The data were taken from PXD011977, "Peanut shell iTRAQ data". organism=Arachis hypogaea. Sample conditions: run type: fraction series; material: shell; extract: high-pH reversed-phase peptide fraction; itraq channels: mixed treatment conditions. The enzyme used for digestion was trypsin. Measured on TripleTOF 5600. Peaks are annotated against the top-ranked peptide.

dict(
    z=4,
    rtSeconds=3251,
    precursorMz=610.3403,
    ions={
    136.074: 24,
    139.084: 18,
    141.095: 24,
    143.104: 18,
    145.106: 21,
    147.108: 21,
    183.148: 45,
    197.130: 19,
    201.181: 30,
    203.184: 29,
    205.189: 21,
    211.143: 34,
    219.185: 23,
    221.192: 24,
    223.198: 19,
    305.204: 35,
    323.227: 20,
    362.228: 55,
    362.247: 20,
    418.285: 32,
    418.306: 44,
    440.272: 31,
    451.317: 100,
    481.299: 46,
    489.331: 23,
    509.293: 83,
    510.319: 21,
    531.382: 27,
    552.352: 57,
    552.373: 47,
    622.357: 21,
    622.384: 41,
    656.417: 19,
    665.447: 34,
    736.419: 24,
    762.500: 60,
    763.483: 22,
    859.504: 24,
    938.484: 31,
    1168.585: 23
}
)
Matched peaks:
int. PL-CO	183.148
int. PL	211.143
b(1)+	362.228
y(1)+	451.317
a(2)+	481.299
b(2)+	509.293
y(2)+	552.373
b(3)+	622.384
y(3)+	665.447
b(4)+	736.419
y(4)+	762.500
b(6)+	938.484
b(8)+	1168.585
Plausible peptides:
1. [+304.2054]-GFLNSDETLFTFPLTK[+304.2054]: 0.99
Modified residues: an iTRAQ 8-plex tag on the N-terminus and an iTRAQ 8-plex tag on K16
Calculated monoisotopic mass: 2437.3354 Da
Share of listed intensity explained: 48%
Backbone bonds with an ion: 10 of 15
Precursor neutral mass: 2437.332 Da
Order taken from the database: S5-D6, E7-T8, L9-F12